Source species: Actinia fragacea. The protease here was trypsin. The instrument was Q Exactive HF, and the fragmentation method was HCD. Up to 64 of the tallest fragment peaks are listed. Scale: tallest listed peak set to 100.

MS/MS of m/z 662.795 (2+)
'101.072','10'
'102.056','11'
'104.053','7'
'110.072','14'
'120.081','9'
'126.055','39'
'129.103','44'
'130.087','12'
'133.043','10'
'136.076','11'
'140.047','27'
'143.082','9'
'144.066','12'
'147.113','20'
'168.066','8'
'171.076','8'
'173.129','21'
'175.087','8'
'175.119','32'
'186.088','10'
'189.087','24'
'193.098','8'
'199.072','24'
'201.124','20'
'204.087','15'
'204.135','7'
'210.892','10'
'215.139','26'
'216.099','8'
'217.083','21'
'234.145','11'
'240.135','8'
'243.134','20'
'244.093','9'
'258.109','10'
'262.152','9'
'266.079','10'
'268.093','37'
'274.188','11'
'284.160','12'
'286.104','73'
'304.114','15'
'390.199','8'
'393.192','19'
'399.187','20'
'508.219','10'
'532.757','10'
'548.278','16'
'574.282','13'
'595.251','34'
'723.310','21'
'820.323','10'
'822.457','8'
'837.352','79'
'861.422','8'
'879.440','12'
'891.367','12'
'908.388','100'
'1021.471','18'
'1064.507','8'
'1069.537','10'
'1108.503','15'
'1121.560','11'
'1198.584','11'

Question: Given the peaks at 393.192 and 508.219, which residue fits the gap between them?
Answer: Gap 115.027: aspartate (D), residue mass 115.027.

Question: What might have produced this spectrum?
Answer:
1) DTSLANQSDMSR 0.99

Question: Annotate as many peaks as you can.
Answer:
175.119: y1
262.152: y2
393.192: y3
508.219: y4
595.251: y5
723.310: y6
837.352: y7
908.388: y8
1021.471: y9
1108.503: y10
217.083: b2
304.114: b3
820.323: y7-NH3
891.367: y8-NH3
199.072: b2-H2O
286.104: b3-H2O
399.187: b4-H2O
189.087: a2
173.129: internal SL-CO
186.088: internal AN
201.124: internal SL
216.099: internal QS
101.072: Imm-Q
104.053: Imm-M

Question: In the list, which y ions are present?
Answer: y1, y2, y3, y4, y5, y6, y7, y8, y9 and y10.

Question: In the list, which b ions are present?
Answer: b2 and b3.

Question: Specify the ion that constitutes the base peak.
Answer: The m/z 908.388 peak is y8, meaning the last 8 residues (ANQSDMSR), charge 1+.